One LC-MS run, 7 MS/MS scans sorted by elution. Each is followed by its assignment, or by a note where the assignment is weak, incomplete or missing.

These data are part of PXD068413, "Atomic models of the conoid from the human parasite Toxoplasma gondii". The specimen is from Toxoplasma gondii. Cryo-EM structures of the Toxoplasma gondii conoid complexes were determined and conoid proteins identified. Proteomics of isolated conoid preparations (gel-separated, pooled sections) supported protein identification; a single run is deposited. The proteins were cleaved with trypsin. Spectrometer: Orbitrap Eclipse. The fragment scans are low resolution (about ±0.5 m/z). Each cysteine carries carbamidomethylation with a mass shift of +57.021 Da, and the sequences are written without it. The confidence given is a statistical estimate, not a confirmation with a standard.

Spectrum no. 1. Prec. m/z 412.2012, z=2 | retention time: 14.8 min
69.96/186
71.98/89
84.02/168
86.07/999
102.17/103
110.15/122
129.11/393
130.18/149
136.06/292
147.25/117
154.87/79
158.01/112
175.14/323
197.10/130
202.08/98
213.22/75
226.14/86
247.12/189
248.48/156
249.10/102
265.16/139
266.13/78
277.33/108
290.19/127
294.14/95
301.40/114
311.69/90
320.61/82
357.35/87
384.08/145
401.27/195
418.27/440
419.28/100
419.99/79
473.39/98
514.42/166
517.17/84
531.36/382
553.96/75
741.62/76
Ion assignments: none
Suggested sequence: no confident match

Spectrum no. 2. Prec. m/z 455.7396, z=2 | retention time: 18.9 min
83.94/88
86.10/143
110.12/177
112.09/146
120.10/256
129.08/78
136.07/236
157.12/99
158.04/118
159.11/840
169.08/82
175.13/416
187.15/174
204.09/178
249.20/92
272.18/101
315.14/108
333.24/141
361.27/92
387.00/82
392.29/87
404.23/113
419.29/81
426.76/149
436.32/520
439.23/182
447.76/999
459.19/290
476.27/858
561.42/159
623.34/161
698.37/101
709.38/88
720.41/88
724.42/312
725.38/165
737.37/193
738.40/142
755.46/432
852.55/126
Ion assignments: none
Suggested sequence: unknown

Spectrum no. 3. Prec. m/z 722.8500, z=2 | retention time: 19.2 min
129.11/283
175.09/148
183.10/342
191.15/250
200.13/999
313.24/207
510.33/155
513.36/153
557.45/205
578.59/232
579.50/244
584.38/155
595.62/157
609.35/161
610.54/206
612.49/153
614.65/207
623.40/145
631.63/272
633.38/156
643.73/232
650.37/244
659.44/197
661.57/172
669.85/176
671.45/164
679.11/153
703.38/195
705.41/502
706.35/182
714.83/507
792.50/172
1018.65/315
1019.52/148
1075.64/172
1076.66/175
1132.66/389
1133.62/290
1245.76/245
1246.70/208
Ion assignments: 510.33: y11^2+, 1132.66: y12 +L, 1245.76: y13 +I, 200.13: b2 +QA, 313.24: b3 +I, 584.38: b6 +LAS, 129.11: y1-H2O, 183.10: b2-NH3, 623.40: b7-H2O or y13^2+, 714.83: parent-NH3^2+, 1133.62: y12 13C, 1246.70: y13 13C
Suggested sequence: QAILASGGEDPSGDK
Match confidence: 0.30
Alternatives: none in contention

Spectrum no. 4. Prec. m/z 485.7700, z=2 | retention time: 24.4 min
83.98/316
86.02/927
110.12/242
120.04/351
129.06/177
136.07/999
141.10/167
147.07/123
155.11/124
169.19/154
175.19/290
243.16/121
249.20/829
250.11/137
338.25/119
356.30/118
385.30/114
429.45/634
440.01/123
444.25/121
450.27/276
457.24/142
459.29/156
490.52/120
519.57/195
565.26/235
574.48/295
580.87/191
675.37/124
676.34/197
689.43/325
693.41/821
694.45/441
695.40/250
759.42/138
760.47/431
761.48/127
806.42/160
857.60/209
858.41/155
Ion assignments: 175.19: y1 +R, 574.48: y6, 689.43: y7 +D, 760.47: y8 +A, 857.60: y9 +P, 429.45: y9^2+, 450.27: b5-H2O, 761.48: y8 13C
Suggested sequence: IPADAALGSR
Match confidence: 0.80
Alternatives: none in contention

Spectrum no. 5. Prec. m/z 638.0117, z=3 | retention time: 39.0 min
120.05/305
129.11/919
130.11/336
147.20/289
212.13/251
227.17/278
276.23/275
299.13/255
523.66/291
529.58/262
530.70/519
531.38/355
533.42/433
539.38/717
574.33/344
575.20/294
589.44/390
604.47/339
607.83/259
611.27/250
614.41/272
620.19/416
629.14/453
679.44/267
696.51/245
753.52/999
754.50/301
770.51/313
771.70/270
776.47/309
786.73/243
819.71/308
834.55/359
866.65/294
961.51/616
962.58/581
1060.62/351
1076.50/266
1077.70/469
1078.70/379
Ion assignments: none
Suggested sequence: no reliable match

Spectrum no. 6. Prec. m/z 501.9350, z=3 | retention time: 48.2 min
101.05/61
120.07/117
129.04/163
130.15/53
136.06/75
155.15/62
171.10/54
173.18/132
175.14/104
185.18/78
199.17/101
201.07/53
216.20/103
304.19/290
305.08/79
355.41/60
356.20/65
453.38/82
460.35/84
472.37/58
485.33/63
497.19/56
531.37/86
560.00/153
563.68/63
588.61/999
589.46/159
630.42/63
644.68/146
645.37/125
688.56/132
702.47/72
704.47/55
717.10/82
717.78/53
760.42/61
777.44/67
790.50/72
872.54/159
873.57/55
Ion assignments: none
Suggested sequence: no reliable match

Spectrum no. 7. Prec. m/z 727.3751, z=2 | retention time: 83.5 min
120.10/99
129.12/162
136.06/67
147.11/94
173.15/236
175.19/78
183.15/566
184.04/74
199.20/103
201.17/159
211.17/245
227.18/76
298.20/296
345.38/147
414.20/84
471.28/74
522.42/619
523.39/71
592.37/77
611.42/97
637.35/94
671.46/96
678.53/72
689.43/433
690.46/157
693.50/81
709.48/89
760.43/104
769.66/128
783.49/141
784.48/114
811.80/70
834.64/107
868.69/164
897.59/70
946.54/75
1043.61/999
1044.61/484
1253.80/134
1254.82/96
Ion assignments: 147.11: y1 +K, 522.42: y4 +DFL, 783.49: y6 +CT, 946.54: y7 +Y, 1043.61: y8 +P, 1253.80: y10 +PI, 201.17: b2 +SL, 298.20: b3 +P, 671.46: b6 +IPY, 129.12: y1-H2O, 183.15: b2-H2O, 173.15: a2, 120.10: imm F, 136.06: imm Y, 523.39: y4 13C, 1044.61: y8 13C, 1254.82: y10 13C
Suggested sequence: SLPIPYCTDFLK
Match confidence: 0.95
Alternatives: none in contention